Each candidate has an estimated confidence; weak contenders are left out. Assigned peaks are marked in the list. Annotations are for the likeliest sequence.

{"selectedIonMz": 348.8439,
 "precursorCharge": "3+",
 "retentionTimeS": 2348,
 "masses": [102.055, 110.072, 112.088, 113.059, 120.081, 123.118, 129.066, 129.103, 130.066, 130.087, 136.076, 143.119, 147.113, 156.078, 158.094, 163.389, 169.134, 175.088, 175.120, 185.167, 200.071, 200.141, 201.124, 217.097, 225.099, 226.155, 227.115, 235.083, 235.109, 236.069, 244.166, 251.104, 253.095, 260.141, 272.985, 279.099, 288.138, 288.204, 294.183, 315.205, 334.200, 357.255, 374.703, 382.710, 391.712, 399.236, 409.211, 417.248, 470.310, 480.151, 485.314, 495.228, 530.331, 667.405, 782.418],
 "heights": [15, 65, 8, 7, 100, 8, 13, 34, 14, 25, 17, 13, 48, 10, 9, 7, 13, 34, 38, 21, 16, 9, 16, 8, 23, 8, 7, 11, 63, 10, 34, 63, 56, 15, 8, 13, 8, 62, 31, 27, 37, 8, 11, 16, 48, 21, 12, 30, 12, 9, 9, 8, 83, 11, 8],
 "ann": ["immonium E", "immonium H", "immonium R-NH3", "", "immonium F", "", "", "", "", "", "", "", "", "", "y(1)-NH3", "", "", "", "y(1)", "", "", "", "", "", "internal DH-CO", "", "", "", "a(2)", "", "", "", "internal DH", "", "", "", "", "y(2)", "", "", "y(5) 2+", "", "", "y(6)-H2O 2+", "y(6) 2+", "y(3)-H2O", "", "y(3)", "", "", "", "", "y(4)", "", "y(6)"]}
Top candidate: DFDHLELR
Posterior probability: 0.99
Molecular formula: C46H69N13O15 | Share of listed intensity explained: 52% | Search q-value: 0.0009 | Order taken from the database: D1-F2

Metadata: The sample was sourced from Saccharomyces cerevisiae. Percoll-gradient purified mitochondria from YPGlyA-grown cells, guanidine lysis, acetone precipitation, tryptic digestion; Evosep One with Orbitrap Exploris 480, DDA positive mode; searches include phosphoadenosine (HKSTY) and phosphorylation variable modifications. Recorded for this sample: material: mitochondria; genotype: fmp40 deletion; method: Orbitrap Exploris 480, DDA positive mode. The sample was digested using trypsin. Peptides were fragmented with HCD.